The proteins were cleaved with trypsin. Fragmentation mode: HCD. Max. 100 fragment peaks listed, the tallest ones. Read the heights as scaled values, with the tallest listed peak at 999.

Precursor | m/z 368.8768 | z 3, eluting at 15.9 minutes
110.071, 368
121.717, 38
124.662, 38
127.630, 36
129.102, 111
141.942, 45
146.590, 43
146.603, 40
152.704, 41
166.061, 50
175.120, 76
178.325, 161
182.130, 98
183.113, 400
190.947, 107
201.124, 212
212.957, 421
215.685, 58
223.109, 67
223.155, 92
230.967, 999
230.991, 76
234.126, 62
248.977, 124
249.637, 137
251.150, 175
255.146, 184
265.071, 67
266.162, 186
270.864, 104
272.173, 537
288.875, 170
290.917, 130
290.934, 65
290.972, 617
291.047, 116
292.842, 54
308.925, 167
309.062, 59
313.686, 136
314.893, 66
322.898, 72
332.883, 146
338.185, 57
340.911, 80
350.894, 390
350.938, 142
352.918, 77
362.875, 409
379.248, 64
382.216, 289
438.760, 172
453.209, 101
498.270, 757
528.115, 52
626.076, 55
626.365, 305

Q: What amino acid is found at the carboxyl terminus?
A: R = arginine.

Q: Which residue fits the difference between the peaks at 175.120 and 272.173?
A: Observed 97.053, residue mass 97.053, matched to proline (P).

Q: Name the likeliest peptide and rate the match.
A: EVLHKPEPR
Assignment confidence: 99%

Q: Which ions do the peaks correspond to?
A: 110.07 [H immonium]; 175.12 [y1]; 201.12 [a2]; 249.64 [y4^2+]; 255.15 [y2-NH3]; 272.17 [y2]; 292.84 [y7^3+]; 313.69 [y5^2+]; 362.88 [parent-H2O^3+]; 379.25 [internal LHK]; 382.22 [y6^2+]; 438.76 [y7^2+]; 498.27 [y4]; 626.37 [y5]